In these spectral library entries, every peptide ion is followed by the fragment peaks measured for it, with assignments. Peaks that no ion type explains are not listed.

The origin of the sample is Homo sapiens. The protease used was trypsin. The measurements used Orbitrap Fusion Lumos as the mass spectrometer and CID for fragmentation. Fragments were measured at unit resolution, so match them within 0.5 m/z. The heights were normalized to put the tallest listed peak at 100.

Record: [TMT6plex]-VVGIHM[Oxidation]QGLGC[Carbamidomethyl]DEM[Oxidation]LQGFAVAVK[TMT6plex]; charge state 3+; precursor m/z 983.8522
- (376.17, 32) y1
- (475.15, 26) y2
- (546.16, 38) y3
- (598.17, 7) b4
- (645.28, 31) y4
- (646.29, 10) y4+i
- (716.37, 50) y5
- (756.75, 36) b12^2
- (863.37, 19) y6
- (920.42, 70) y7
- (921.35, 16) y7+i
- (951.50, 96) b15^2
- (1010.37, 9) b7
- (1015.59, 34) b16^2
- (1048.45, 18) y8
- (1117.50, 32) b18^2
- (1153.08, 46) b19^2
- (1161.59, 12) y9
- (1202.58, 100) b20^2
- (1237.97, 59) b21^2
- (1287.54, 65) b22^2
- (1437.76, 16) y11
- (1512.66, 15) b12
- (1552.64, 8) y12
Confidence: confident

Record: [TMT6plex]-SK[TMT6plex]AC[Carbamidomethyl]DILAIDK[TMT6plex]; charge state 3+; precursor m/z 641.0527
- (376.20, 25) y1
- (377.15, 3) y1+i
- (491.17, 17) y2
- (492.19, 4) y2+i
- (510.75, 100) b5^2
- (567.34, 35) b6^2
- (604.24, 19) y3
- (605.27, 6) y3+i
- (623.82, 67) b7^2
- (634.89, 11) precursor-H2O^3
- (659.30, 47) b8^2
- (675.24, 22) y4
- (676.22, 9) y4+i
- (715.90, 17) b9^2
- (773.40, 29) b10^2
- (788.37, 13) y5
- (789.35, 4) y5+i
- (901.41, 19) y6
- (902.41, 7) y6+i
Confidence: confident

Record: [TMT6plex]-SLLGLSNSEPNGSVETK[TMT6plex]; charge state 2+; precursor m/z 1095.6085
- (317.14, 3) b1
- (376.22, 5) y1
- (402.17, 3) a2
- (430.15, 10) b2
- (477.23, 15) y2
- (515.20, 3) a3
- (543.26, 16) b3
- (600.30, 21) b4
- (606.27, 11) y3
- (607.23, 5) y3+i
- (685.41, 9) a5
- (705.33, 5) y4
- (713.36, 22) b5
- (714.34, 2) b5+i
- (792.38, 4) y5
- (800.36, 12) b6
- (849.38, 10) y6
- (896.43, 4) b7-H2O
- (914.40, 14) b7
- (915.37, 3) b7+i
- (963.35, 3) y7
- (973.41, 2) a8
- (1001.40, 10) b8
- (1002.26, 3) b8+i
- (1060.44, 100) y8
- (1061.48, 16) y8+i
- (1086.65, 30) precursor-H2O^2
- (1112.43, 11) b9-H2O
- (1113.33, 5) b9-H2O+i
- (1130.45, 63) b9
- (1131.39, 11) b9+i
- (1189.38, 9) y9
- (1190.28, 2) y9+i
- (1258.41, 2) y10-H2O
- (1276.48, 18) y10
- (1277.43, 3) y10+i
- (1341.55, 6) b11
- (1373.47, 2) y11-NH3
- (1390.52, 14) y11
- (1398.53, 3) b12
- (1459.58, 4) y12-H2O
- (1477.54, 33) y12
- (1478.49, 8) y12+i
- (1485.53, 4) b13
- (1486.38, 2) b13+i
- (1584.65, 9) b14
- (1585.64, 3) b14+i
- (1590.69, 5) y13
- (1630.67, 3) y14-NH3
- (1647.66, 28) y14
- (1648.70, 7) y14+i
- (1713.71, 13) b15
- (1714.55, 3) b15+i
- (1742.75, 2) y15-H2O
- (1814.71, 5) b16
- (1815.80, 2) b16+i
- (1873.89, 3) y16
Confidence: confident

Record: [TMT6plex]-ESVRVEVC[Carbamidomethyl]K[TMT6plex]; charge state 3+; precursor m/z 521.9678
- (331.13, 4) a1
- (351.23, 11) b4^2
- (376.17, 44) y1
- (377.10, 6) y1+i
- (446.17, 5) b2
- (465.30, 34) b6^2
- (510.07, 38) y6^2
- (516.03, 100) precursor-H2O^3
- (536.24, 31) y2
- (537.25, 5) y2+i
- (545.30, 27) b3
- (546.33, 4) b3+i
- (594.81, 41) b8^2
- (603.56, 43) y8^2
- (635.28, 30) y3
- (636.35, 7) y3+i
Confidence: probable

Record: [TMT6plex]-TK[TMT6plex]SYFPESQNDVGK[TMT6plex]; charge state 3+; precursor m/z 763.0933
- (359.10, 7) y1-NH3
- (376.15, 8) y1
- (433.20, 48) y2
- (434.13, 6) y2+i
- (469.53, 27) b4^2
- (532.28, 58) y3
- (533.30, 10) y3+i
- (543.21, 51) b5^2
- (601.90, 26) y9^2
- (647.30, 25) y4
- (648.44, 4) y4+i
- (656.38, 63) b7^2
- (675.25, 10) y10^2
- (699.92, 22) b8^2
- (744.33, 12) y5-NH3
- (754.79, 46) b9-H2O^2
- (775.35, 5) b3
- (820.92, 31) b10^2
- (869.59, 12) b11-H2O^2
- (872.30, 6) y6-NH3
- (878.42, 100) b11^2
- (889.30, 5) y6
- (927.90, 43) b12^2
- (938.43, 9) b4
- (939.36, 4) b4+i
- (976.32, 21) y7
- (977.29, 9) y7+i
- (1085.39, 33) b5
- (1086.36, 17) b5+i
- (1105.33, 4) y8
- (1202.43, 22) y9
- (1203.51, 8) y9+i
- (1311.49, 6) b7
- (1349.52, 4) y10
Confidence: confident